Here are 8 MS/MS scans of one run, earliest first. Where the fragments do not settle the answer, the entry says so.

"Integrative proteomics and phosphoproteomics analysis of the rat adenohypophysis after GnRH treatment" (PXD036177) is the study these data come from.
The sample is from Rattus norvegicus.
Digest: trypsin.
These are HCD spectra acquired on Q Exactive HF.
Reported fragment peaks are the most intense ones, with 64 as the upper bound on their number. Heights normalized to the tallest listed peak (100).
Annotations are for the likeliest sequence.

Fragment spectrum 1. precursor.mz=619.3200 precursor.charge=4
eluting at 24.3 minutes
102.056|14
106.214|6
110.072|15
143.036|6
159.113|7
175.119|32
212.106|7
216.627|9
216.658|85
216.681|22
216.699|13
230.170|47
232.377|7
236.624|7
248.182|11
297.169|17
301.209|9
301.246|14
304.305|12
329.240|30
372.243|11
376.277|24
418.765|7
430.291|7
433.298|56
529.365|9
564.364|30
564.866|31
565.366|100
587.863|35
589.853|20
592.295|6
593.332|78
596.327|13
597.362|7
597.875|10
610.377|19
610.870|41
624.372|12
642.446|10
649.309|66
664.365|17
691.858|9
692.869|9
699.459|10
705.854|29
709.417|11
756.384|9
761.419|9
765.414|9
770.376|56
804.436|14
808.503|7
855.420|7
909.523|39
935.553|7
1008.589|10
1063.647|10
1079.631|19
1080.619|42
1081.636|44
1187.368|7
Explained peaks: y1 +K[TMT6plex] = 376.277, y2 +G = 433.298, y3 +C[Carbamidomethyl] = 593.332, y3^2 = 297.169, y4 +A = 664.365, y5 +T = 765.414, b4 = 624.372, b5 +H = 761.419, b9^2 = 592.295, b10^2 +N = 649.309, b11^2 +I = 705.854, b12^2 +E = 770.376, b14^2 +LG = 855.420, y6-H2O = 804.436, imm E = 102.056, imm H = 110.072, tag ion = 230.170
Best hit: [TMT6plex]-TGVHHYSGN[Deamidated]NIELGTAC[Carbamidomethyl]GK[TMT6plex]
Confidence: moderate, 65%
Also possible: [TMT6plex]-TGVHHYSGNN[Deamidated]IELGTAC[Carbamidomethyl]GK[TMT6plex] (very low, 25%)

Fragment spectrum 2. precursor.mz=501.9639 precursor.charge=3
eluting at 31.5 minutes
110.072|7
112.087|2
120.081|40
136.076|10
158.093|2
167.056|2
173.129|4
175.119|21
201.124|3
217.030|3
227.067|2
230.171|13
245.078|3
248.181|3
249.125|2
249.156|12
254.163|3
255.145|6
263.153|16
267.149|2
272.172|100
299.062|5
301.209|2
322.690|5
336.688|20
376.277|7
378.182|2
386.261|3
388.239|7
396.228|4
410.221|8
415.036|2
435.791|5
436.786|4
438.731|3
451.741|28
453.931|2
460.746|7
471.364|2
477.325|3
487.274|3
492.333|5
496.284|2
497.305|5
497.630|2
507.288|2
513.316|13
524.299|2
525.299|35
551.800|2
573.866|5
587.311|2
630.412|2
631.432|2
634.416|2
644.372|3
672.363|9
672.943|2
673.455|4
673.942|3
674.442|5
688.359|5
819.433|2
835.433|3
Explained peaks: y1 +R = 175.119, y4 +PIQ = 513.316, y5^2 +K[TMT6plex] = 435.791, y6^2 +L = 492.333, y7^2 +Y = 573.866, y8^2 +L = 630.412, b2 +ED = 245.078, b6^2 = 496.284, y1-NH3 = 158.093, b2-H2O = 227.067, imm R-NH3 = 112.087, imm Y = 136.076, tag ion = 230.171
Best hit: EDLYLK[TMT6plex]PIQR
Confidence: high, 90%
Also possible: none found
Cleavages seen: 6 of 9
Taxon: Rattus norvegicus
Residues the ladder does not order: E1-D2, P7-Q9

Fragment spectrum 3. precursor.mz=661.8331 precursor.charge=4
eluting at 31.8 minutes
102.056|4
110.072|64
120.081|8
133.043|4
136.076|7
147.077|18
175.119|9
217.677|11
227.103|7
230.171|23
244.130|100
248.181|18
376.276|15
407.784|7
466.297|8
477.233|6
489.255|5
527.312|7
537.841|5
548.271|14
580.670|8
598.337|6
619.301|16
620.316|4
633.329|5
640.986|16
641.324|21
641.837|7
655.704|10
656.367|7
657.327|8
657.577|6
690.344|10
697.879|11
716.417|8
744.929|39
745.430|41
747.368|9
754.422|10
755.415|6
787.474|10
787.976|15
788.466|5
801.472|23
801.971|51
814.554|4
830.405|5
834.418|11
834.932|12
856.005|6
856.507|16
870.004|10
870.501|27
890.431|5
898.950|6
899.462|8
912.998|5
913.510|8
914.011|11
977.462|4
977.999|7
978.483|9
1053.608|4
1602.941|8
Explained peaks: y1 +R = 175.119, y11^2 = 633.329, y18^2 = 977.999, b4 = 619.301, b5 +A = 690.344, b6 +G = 747.368, y7-H2O = 834.418, prec-H2O^4 = 657.327, prec-NH3^4 = 657.577, imm F = 120.081, tag ion = 230.171
Best hit: [TMT6plex]-GGM[Oxidation]QAGFGGQSRGSRP[Oxidation]SDARFTR
Confidence: very low, 30%
Also possible: none of these (moderate, 70%)

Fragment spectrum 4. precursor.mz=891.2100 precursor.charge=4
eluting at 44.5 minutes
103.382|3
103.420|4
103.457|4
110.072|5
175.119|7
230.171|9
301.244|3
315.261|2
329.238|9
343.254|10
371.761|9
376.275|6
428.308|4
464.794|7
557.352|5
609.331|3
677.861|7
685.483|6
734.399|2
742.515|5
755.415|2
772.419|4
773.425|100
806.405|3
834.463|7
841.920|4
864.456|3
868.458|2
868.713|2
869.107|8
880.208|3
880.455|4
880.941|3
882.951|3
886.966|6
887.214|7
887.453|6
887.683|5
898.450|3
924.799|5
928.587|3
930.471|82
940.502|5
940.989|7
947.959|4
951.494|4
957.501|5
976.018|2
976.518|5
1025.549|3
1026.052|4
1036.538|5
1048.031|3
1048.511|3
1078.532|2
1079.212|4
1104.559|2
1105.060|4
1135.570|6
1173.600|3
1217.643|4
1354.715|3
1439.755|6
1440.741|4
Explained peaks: none
Best hit: no reliable match

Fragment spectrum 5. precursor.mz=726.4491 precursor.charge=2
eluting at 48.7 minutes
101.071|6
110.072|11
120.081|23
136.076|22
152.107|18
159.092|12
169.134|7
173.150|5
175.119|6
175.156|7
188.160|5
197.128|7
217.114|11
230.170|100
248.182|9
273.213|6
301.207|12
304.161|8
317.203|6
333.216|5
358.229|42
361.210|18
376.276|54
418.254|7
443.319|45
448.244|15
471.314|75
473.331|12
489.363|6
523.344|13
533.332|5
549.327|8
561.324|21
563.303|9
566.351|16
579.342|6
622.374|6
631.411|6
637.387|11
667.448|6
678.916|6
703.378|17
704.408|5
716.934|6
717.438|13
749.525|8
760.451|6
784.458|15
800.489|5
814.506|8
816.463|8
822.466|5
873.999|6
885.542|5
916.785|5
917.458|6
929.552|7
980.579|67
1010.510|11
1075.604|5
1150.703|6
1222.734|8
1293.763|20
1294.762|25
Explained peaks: y1 +K[TMT6plex] = 376.276, y2 +F = 523.344, y4 +LI = 749.525, b1 +[TMT6plex]-S = 317.203, b2 +T = 418.254, b5 +LGD = 703.378, b6 +L = 816.463, b7 +I = 929.552, prec-H2O^2 = 717.438, imm F = 120.081, tag ion = 230.170
Best hit: [TMT6plex]-STLGDLIFK[TMT6plex]
Confidence: very high, 99%
Also possible: none found
Cleavages seen: 6 of 8
Taxon: Rattus norvegicus
Residues the ladder does not order: L3-D5

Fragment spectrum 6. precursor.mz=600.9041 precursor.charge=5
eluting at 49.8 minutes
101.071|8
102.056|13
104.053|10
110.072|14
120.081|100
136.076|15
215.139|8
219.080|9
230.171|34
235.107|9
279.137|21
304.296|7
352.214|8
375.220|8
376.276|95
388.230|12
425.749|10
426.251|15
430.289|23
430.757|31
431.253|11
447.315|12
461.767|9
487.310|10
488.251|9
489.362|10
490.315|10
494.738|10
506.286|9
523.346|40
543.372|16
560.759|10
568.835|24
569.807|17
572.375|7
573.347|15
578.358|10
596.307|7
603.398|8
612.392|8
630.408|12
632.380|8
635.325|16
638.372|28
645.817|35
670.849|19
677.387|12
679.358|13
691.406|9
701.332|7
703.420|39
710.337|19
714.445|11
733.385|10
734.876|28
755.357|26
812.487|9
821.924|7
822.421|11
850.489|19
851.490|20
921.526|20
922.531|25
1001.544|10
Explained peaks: y1 +K[TMT6plex] = 376.276, y2 +F = 523.346, y3 +D = 638.372, y7^2 = 560.759, y9^2 +GL = 645.817, y10^2 +E = 710.337, b2 +[TMT6plex]-TV = 430.289, b3 +L = 543.372, b4 +S = 630.408, b8 = 1001.544, b9^2 +H = 569.807, b10^2 +M = 635.325, b11^2 +A = 670.849, b12^2 +Q = 734.876, y10-H2O^2 = 701.332, b4-H2O = 612.392, imm Q = 101.071, imm E = 102.056, imm M = 104.053, imm H = 110.072, imm F = 120.081, tag ion = 230.171
Best hit: [TMT6plex]-TVLSANADHMAQIEGLMDDVDFK[TMT6plex] + a sodium ion in place of a proton (+21.982 Da) (site open)
Confidence: high, 90%
Also possible: none found
Taxon: Rattus norvegicus

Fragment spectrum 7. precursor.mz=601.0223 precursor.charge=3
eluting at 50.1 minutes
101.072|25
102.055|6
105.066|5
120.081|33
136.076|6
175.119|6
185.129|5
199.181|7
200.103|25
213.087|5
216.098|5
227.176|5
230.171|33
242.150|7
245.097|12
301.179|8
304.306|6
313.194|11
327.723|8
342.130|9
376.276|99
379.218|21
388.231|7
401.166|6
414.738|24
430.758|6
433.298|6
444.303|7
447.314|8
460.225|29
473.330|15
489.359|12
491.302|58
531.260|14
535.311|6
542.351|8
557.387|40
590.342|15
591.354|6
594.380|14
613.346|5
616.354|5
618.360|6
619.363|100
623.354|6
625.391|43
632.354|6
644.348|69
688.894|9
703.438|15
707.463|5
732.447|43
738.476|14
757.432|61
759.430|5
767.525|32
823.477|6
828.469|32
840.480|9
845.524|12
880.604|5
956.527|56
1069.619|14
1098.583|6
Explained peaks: y1 +K[TMT6plex] = 376.276, y2 +D = 491.302, y3 +Q = 619.363, y4 +I = 732.447, y5 +L = 845.524, b2 +[TMT6plex]-DN[Deamidated] = 460.225, b3 +A = 531.260, b4 +L = 644.348, b5 +L = 757.432, b6 +A = 828.469, b7 +Q = 956.527, b8 +L = 1069.619, y3-H2O^2 = 301.179, a4 = 616.354, internal-AL = 185.129, internal-LL-CO = 199.181, internal-AQ = 200.103, internal-LL = 227.176, internal-QL = 242.150, imm Q = 101.072, tag ion = 230.171
Best hit: [TMT6plex]-DN[Deamidated]ALLAQLIQDK[TMT6plex]
Confidence: very high, 98%
Also possible: none found
Cleavages seen: 10 of 11
Taxon: Rattus norvegicus
Residues the ladder does not order: D1-N2

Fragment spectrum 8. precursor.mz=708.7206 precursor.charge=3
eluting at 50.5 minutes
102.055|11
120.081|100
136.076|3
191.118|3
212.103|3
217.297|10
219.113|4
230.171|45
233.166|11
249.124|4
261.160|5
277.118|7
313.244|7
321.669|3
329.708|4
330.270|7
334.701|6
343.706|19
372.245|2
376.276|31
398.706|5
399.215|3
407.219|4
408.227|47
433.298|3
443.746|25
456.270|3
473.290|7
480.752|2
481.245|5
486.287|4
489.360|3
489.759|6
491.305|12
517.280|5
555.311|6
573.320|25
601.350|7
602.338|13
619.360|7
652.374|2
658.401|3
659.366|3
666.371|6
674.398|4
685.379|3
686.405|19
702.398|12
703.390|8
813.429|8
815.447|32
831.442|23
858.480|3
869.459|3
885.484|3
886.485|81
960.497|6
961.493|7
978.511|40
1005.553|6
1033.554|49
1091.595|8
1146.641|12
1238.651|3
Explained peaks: none
Best hit: not identified